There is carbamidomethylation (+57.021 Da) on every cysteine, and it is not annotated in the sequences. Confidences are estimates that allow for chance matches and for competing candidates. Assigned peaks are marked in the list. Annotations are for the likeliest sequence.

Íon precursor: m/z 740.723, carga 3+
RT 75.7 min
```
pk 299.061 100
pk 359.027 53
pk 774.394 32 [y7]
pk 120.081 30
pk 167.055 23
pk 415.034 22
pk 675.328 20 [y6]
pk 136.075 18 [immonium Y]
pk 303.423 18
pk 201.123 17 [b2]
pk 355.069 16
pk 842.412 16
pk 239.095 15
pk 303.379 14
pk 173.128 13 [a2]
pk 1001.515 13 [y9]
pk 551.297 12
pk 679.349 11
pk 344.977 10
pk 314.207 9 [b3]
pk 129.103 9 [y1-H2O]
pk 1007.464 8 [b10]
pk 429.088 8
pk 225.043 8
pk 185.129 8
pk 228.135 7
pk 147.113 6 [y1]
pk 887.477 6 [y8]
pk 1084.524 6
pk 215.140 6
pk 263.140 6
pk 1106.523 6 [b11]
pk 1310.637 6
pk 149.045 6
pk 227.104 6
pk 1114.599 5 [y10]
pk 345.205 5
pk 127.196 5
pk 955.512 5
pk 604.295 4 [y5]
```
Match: SLLAGGEYTDVLNIVANDVEK
Estimated probability: 0.90
Competing matches: none
Chemical formula: C97H158N24O35
Calculated mass: 2219.1321 Da
Matched intensity: 28%
Cleavages seen: 10 of 20

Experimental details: Digest: trypsin. Precursor fragmentation: HCD.